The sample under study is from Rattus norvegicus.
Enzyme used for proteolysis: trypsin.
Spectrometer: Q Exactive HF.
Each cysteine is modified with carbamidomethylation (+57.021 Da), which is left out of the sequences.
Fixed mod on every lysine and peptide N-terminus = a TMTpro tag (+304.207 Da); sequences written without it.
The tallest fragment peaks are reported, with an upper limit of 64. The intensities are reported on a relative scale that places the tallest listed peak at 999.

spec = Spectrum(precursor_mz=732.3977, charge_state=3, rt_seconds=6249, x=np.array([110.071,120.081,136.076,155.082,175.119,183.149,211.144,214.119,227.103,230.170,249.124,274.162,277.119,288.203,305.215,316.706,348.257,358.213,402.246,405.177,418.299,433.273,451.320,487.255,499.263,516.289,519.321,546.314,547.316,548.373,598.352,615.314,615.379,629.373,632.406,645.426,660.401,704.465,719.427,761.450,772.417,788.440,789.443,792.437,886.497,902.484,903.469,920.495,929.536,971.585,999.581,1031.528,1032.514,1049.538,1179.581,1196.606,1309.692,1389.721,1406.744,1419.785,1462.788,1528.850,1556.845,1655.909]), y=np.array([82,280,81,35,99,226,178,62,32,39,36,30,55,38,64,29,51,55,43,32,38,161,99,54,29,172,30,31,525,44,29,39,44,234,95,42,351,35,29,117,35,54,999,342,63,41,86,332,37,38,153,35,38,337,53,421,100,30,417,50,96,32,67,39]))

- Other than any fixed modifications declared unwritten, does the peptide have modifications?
  No, none to report.

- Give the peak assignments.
  y1 = 175.119, y2 = 288.203, y3 = 402.246, y4 = 516.289, y5 = 629.373, y6 = 792.437, y7 = 920.495, y8 = 1049.538, y9 = 1196.606, y10 = 1309.692, y11 = 1406.744, b1 = 433.273, b2 = 547.316, b3 = 660.401, b4 = 789.443, b5 = 886.497, b6 = 999.581, y4-NH3 = 499.263, y7-NH3 = 903.469, y8-H2O = 1031.528, y8-NH3 = 1032.514, y9-NH3 = 1179.581, y11-NH3 = 1389.721, b4-NH3 = 772.417, a2 = 519.321, a3 = 632.406, a4 = 761.450, a6 = 971.585, internal-PL-CO = 183.149, internal-PL = 211.144, internal-EP = 227.103, internal-FE-CO = 249.124, internal-FE = 277.119, internal-PLF = 358.213, internal-FEQ = 405.177, internal-EPLF = 487.255, internal-PLFEQ = 615.314, Imm-F = 120.081, Imm-Y = 136.076, cleaved tag = 305.215

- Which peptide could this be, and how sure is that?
  QNLEPLFEQYINNLR
Assignment confidence: 99%